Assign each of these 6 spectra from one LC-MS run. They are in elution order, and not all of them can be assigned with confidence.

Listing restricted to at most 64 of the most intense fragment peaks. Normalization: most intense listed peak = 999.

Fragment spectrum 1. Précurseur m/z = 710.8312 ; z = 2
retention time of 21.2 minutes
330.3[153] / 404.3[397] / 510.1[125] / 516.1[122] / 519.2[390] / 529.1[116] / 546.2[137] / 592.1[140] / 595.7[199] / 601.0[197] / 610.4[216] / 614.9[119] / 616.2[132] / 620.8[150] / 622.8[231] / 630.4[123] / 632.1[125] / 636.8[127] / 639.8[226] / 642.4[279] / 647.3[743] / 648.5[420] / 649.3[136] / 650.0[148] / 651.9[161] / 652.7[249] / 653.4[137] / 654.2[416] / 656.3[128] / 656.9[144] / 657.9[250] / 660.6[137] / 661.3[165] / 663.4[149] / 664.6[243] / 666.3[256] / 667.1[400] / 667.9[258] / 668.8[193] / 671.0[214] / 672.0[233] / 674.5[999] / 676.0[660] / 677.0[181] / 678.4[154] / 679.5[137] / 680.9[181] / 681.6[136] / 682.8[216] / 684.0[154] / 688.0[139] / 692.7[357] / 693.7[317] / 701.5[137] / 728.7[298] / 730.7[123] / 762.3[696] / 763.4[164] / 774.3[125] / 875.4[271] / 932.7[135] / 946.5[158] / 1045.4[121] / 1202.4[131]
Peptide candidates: {"(cam)-GSGESALDKDQTR": "very weak", "GSGE(cam)SALDKDQTR": "very weak"}
The doubt is over which residue is modified.
Identified fragments (first sequence):
404.3 → y3
519.2 → y4
546.2 → b6
610.4 → y11^2
647.3 → y5
654.2 → y12^2
762.3 → y6
763.4 → y6 iso1
774.3 → b8
875.4 → y7
946.5 → y8

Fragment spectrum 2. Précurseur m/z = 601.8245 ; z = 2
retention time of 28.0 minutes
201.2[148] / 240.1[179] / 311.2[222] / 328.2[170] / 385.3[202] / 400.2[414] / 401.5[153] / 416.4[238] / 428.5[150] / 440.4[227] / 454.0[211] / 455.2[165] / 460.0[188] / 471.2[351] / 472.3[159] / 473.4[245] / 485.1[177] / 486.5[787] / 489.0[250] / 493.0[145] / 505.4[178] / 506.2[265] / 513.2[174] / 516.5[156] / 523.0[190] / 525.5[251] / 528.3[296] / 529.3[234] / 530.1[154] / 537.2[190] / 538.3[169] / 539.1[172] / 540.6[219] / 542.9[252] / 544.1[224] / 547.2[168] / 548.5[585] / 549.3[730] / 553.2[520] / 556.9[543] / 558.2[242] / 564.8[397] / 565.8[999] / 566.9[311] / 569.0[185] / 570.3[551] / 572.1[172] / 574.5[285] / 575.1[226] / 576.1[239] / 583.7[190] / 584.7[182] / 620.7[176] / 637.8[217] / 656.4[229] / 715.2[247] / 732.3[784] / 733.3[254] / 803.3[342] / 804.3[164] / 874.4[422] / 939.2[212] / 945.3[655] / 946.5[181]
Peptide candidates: {"(cam)-VTAAAGQSTLAR": "moderate"}
Identified fragments:
240.1 → b2-H2O
311.2 → b3-H2O
400.2 → b4
471.2 → b5
473.4 → y10^2
528.3 → b6
547.2 → y5
656.4 → b7
732.3 → y7
733.3 → y7 iso1
803.3 → y8
804.3 → y8 iso1
874.4 → y9
945.3 → y10
946.5 → y10 iso1

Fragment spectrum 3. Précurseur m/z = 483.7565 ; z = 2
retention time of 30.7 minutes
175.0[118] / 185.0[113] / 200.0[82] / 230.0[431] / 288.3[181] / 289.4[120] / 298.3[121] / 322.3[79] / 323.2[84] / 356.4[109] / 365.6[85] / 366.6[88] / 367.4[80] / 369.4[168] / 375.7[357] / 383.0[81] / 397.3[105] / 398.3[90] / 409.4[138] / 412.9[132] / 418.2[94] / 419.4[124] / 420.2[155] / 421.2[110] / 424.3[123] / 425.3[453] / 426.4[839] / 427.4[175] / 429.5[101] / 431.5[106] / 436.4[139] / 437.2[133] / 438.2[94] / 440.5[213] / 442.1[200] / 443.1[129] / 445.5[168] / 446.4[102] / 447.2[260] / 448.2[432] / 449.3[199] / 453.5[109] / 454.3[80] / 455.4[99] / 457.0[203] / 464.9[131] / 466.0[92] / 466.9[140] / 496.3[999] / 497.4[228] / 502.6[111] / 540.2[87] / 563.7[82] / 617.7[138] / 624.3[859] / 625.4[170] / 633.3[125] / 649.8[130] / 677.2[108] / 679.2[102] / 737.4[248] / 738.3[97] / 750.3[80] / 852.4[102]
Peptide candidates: {"NN(deam)LQAHLR": "weak", "N(deam)NLQAHLR": "weak"}
The doubt is over which residue is modified.
Identified fragments (first sequence):
175.0 → y1
230.0 → b2
288.3 → y2
369.4 → y6^2
425.3 → y3
496.3 → y4
497.4 → y4 iso1
624.3 → y5
625.4 → y5 iso1
737.4 → y6
738.3 → y6 iso1
852.4 → y7

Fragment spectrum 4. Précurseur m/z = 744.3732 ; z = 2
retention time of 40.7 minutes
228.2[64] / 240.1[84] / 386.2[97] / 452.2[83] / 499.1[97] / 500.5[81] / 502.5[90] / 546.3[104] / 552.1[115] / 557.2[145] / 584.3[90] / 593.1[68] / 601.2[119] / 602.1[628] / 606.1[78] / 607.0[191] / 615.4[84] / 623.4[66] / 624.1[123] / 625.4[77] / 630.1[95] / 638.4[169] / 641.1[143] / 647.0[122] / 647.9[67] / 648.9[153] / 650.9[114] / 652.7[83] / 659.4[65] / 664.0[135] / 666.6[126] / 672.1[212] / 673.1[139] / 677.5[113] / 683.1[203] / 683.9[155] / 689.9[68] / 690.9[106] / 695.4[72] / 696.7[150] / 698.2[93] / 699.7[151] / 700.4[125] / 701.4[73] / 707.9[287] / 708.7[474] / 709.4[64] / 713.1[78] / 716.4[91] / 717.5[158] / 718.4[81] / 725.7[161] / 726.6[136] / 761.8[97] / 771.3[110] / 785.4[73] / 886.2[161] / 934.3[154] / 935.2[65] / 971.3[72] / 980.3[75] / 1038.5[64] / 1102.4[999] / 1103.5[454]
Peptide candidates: {"ASVQPAYVDPE(cam)VR": "weak", "ASVQPAYVD(cam)PEVR": "very weak"}
The doubt is over which residue is modified.
Identified fragments (first sequence):
240.1 → b3-H2O
386.2 → b4 or y6^2
557.2 → y4
672.1 → y5
708.7 → y12^2
771.3 → y6
934.3 → y7
935.2 → y7 iso1
1102.4 → y9
1103.5 → y9 iso1

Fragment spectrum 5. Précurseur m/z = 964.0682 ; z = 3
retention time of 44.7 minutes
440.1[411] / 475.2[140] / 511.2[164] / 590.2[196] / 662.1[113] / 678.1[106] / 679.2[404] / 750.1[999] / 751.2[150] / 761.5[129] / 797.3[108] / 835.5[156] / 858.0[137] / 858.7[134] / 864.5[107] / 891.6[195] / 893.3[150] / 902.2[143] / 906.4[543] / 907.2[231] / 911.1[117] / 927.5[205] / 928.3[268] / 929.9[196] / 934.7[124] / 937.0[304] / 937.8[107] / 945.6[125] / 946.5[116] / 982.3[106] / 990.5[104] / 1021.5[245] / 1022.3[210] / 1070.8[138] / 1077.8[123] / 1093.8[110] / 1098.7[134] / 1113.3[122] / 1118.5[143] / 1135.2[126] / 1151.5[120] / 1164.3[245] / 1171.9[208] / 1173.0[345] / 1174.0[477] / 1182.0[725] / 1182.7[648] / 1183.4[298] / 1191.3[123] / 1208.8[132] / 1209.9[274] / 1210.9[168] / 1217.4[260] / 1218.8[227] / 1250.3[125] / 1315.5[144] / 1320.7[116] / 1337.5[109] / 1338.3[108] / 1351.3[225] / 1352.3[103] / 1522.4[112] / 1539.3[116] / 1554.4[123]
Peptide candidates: no confident match

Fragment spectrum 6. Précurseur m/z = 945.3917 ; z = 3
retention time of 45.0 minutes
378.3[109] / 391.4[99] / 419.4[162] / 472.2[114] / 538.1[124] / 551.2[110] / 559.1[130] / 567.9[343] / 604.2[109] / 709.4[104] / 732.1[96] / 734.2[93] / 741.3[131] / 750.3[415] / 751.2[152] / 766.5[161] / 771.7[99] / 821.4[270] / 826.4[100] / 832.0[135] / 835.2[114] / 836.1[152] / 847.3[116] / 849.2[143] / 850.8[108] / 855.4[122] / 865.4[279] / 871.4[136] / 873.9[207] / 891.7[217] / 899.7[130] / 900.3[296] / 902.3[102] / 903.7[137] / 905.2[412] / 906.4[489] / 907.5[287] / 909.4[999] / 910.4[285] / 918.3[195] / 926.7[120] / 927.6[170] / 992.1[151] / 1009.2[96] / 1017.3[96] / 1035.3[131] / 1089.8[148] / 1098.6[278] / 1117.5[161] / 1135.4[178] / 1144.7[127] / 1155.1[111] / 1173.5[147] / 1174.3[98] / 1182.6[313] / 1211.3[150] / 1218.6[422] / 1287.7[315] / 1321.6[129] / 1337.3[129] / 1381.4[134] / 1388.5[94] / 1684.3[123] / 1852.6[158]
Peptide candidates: {"QAEAAPAPVAEVC(cam)SDSDN(deam)DGVC(cam)DNVDK": "weak"}
Identified fragments:
551.2 → b6-NH3
567.9 → b12^2 or b6
750.3 → y6
751.2 → y6 iso1
835.2 → b9
849.2 → y7
850.8 → y15^2
900.3 → y16^2
906.4 → y8 or b10
1035.3 → b11
1098.6 → y20^2
1117.5 → b12-NH3
1173.5 → y22-H2O^2
1182.6 → y22^2
1381.4 → b14

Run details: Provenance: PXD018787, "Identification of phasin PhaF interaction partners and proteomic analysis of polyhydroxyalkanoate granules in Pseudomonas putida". The sample originates from Pseudomonas putida KT2440. The study identifies proteins interacting with the PHA granule phasin PhaF in Pseudomonas putida KT2440 by His6-PhaF pull-down compared with no-bait controls on Ni-Sepharose. Separately, the PHA granule-associated proteome was determined using granules isolated by glycerol or sucrose gradient methods from cells grown under nitrogen-limited, PHA-accumulating conditions. Conditions of this sample: strain: KT2440; material: PHA granules; medium: M63 nitrogen-limited minimal medium with 15 mM sodium octanoate; time: 24 hours; extract: glycerol gradient granule isolation. Digestion enzyme: trypsin. Precursors were fragmented using CID; instrument: LTQ Orbitrap Velos. Fragment tolerance: 0.5 m/z.